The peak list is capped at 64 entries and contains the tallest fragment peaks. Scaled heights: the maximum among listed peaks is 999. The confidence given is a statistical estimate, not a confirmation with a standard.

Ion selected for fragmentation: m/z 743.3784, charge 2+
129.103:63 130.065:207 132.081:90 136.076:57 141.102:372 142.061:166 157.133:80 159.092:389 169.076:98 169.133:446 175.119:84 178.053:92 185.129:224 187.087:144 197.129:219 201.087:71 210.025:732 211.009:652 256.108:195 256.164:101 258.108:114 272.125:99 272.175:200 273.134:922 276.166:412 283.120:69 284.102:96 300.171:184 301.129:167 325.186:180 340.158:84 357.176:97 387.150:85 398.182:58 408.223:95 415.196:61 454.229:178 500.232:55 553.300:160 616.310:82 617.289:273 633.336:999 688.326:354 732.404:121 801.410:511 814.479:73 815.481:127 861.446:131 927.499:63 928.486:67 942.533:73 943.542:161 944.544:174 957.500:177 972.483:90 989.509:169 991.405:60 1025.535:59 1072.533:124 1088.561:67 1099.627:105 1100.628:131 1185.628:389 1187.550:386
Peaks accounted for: 408.223 y3 | 633.336 y5 | 732.404 y6 | 861.446 y7 | 989.509 y8 | 1185.628 y10 | 301.129 b2 | 398.182 b3 | 129.103 y1-H2O | 616.310 y5-NH3 | 972.483 y8-NH3 | 283.120 b2-H2O | 284.102 b2-NH3 | 273.134 a2 | 325.186 PVQ internal | 357.176 VQE internal | 454.229 PVQE internal | 553.300 PVQEV internal | 159.092 W immonium
Match: NWPVQEVPQNFK, 99%
Chemical formula: C69H100N18O19; Bond coverage: 7 of 11; From protein: Uncharacterized protein (LtaPh_3001100, A0A640KMV1); Position in protein: 28-39; Stretches of unproven order: N1-W2, P8-Q9, N10-K12
Another precursor seems to contribute: LWDDGVIAPEDTR [z=2] - 175.119 y1 | 276.166 y2 | 300.171 b2 | 415.196 b3 | 617.289 y5 | 688.326 y6 | 801.410 y7 | 957.500 y9 | 1072.533 y10 | 1187.550 y11

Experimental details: Species listed for the study: Leishmania tarentolae and Trypanosoma cruzi cruzi. The peptides come from proteins digested with trypsin. Which instrument and fragmentation? Q Exactive and HCD.